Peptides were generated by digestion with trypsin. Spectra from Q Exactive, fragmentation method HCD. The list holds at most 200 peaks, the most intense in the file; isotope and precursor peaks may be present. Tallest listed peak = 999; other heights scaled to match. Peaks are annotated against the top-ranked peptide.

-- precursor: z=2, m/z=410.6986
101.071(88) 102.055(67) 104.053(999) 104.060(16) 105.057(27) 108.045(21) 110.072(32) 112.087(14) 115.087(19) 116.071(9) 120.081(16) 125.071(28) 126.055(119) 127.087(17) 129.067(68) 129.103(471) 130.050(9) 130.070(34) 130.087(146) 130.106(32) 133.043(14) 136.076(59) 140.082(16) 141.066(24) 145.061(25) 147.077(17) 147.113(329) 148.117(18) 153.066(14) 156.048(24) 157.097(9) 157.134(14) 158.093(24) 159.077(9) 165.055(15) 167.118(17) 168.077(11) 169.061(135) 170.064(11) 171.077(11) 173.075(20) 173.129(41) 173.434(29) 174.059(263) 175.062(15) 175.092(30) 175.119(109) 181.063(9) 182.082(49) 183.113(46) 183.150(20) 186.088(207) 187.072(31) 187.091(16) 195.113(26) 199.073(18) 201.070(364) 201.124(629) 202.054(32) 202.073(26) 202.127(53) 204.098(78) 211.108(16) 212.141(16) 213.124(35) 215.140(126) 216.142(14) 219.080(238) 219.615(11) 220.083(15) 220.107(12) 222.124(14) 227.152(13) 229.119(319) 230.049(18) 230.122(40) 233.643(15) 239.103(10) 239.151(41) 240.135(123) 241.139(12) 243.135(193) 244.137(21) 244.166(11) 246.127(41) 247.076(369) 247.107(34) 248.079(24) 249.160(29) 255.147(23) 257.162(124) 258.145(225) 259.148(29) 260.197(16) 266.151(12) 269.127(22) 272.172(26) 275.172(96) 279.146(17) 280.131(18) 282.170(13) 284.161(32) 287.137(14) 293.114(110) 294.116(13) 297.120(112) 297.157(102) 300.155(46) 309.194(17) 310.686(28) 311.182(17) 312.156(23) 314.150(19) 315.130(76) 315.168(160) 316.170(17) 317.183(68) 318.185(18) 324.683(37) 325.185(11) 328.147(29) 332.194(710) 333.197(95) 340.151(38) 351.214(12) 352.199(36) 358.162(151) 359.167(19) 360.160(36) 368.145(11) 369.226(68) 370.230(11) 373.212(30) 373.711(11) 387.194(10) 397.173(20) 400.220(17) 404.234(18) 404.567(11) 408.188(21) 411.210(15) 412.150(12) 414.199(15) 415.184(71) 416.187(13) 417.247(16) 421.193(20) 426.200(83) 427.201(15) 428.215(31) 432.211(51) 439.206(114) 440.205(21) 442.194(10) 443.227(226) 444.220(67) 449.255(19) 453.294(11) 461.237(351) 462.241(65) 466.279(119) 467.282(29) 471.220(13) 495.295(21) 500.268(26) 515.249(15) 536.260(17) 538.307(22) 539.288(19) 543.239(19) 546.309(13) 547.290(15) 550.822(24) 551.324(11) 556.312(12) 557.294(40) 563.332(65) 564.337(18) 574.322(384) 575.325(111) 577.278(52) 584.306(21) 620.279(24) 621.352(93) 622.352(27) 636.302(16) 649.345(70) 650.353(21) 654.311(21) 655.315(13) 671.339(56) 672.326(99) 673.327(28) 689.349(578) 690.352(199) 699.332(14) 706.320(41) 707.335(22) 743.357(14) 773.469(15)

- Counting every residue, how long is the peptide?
  7 residues in total.

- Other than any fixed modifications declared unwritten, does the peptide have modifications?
  No reportable modification.

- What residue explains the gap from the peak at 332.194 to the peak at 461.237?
  With a residue mass of 129.043, glutamate (E) matches the gap of 129.043.

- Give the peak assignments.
  147.113 → y(1) +K
275.172 → y(2) +Q
332.194 → y(3) +G
461.237 → y(4) +E
574.322 → y(5) +L
689.349 → y(6) +D
247.076 → b(2) +MD
360.160 → b(3) +L
129.103 → y(1)-H2O
130.087 → y(1)-NH3
257.162 → y(2)-H2O
258.145 → y(2)-NH3
315.168 → y(3)-NH3
443.227 → y(4)-H2O
556.312 → y(5)-H2O
557.294 → y(5)-NH3
671.339 → y(6)-H2O
672.326 → y(6)-NH3
219.080 → a(2)
158.093 → internal GQ-CO
159.077 → internal EG-CO
169.061 → internal EG-H2O
186.088 → internal GQ
187.072 → internal EG
201.124 → internal DL-CO
215.140 → internal LE-CO
229.119 → internal DL
243.135 → internal LE
297.120 → internal EGQ-H2O
300.155 → internal LEG
315.130 → internal EGQ
340.151 → internal DLE-H2O
358.162 → internal DLE
415.184 → internal DLEG
428.215 → internal LEGQ
101.071 → Imm-Q
102.055 → Imm-E
104.053 → Imm-M
105.057 → Imm-M isotope
148.117 → y(1) isotope
170.064 → internal EG-H2O isotope
187.091 → internal GQ isotope
202.127 → internal DL-CO isotope
216.142 → internal LE-CO isotope
220.083 → a(2) isotope
230.122 → internal DL isotope
244.137 → internal LE isotope
248.079 → b(2) isotope
259.148 → y(2)-NH3 isotope
316.170 → y(3)-NH3 isotope
333.197 → y(3) isotope
359.167 → internal DLE isotope
416.187 → internal DLEG isotope
462.241 → y(4) isotope
575.325 → y(5) isotope
673.327 → y(6)-NH3 isotope
690.352 → y(6) isotope

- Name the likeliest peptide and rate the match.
  #1 MDLEGQK	0.99

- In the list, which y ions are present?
  y1, y2, y3, y4, y5 and y6.

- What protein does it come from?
  5-methyltetrahydropteroyltriglutamate--homocysteine methyltransferase 1 (MS1, O50008), residues 212 to 218; number of other genes with the same peptide: 1.